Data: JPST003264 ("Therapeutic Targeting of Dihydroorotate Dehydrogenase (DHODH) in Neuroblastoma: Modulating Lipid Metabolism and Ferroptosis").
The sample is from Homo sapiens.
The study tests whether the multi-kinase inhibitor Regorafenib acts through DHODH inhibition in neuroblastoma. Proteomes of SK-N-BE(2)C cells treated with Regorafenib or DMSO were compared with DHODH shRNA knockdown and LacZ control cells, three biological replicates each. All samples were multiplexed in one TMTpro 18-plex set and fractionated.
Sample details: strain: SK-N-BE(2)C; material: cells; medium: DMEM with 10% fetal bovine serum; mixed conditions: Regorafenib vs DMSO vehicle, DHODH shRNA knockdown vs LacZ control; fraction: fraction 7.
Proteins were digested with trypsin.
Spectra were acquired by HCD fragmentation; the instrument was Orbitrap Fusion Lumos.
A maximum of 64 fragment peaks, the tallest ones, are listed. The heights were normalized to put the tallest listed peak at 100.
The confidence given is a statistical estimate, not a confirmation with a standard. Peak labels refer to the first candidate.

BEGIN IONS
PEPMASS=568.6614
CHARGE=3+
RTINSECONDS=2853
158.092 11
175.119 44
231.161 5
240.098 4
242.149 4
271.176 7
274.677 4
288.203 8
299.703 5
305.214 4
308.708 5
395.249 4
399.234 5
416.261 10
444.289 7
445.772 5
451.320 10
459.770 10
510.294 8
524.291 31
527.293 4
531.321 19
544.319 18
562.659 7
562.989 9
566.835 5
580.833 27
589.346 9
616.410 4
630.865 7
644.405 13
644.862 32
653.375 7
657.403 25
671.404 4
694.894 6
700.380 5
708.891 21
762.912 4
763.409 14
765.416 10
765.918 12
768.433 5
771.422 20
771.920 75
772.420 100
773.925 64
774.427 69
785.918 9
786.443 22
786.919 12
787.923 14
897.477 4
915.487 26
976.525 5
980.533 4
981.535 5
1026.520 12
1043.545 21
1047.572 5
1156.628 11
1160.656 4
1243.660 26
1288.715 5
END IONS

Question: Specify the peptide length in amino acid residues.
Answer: Residue count: 11.

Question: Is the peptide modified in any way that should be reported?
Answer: The answer is yes: a TMTpro tag on the N-terminus.

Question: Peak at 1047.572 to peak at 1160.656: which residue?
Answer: Difference 113.084, in line with leucine or isoleucine (L/I) (residue mass 113.084).

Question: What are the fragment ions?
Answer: 175.12 y1+, 288.20 y2+, 416.26 y3+, 544.32 y4+, 657.40 y5+, 786.44 y6+, 915.49 y7+, 1043.55 y8+, 1156.63 y9+, 1243.66 y10+, 231.16 b1++, 274.68 b2++, 395.25 b4++, 459.77 b5++, 1047.57 b6+, 524.29 b6++, 1160.66 b7+, 580.83 b7++, 1288.72 b8+, 644.86 b8++, 708.89 b9++, 158.09 y1-NH3+, 271.18 y2-NH3+, 399.23 y3-NH3+, 527.29 y4-NH3+, 768.43 y6-H2O+, 897.48 y7-H2O+, 1026.52 y8-NH3+, 531.32 b2-NH3+, 644.41 b3-NH3+, 700.38 b9-NH3++, 562.66 precursor-H2O+++, 562.99 precursor-NH3+++, 242.15 internal IQ, 305.21 intact tag

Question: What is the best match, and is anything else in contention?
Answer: [TMTpro]-RSIQEELQQLR 99%

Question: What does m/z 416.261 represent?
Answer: Identity of m/z 416.261: y3+ - the last 3 residues (QLR), charge 1+.